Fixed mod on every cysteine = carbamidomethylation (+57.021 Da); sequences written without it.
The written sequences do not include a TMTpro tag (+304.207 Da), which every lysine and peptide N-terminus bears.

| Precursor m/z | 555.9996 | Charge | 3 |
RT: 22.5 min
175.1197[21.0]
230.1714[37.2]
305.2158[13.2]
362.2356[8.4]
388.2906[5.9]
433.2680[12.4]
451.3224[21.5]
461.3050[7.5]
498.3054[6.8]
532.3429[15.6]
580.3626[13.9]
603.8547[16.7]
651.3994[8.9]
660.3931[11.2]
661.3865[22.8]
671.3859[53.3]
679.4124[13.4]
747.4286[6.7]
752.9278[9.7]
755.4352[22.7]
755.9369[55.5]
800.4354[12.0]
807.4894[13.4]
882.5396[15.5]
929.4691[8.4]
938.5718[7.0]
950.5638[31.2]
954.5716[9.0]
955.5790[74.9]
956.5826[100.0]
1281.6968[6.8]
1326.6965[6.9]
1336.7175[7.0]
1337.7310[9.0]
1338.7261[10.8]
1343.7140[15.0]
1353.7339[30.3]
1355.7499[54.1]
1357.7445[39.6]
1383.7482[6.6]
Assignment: KEEPGGLATR [99%]
Mods: only the fixed ones
Formula: C60[13C]14H126N16[15N]4O22
Theoretical neutral mass: 1664.9707 Da
Precursor error: +3.8 ppm
Cleavages seen: 6 of 9
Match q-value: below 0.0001
Taxon: Mus musculus
Order not fixed by the main ion series: P4-G6, A8-T9
Fragment annotation: 671.3859 y7 | 175.1197 y1 | 603.8547 b6++ | 305.2158 whole tag | 800.4354 y8 | 660.3931 b7++ | 651.3994 b7-H2O++ | 929.4691 y9 | 498.3054 b3++

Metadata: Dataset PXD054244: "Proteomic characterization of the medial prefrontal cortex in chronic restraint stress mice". The sample was prepared from Mus musculus. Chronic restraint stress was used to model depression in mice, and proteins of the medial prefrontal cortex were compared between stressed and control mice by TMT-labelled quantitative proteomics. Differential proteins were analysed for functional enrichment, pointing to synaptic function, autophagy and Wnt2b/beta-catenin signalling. Sample details: material: medial prefrontal cortex. Digestion was done with trypsin. The instrument in this experiment was Orbitrap Fusion Lumos.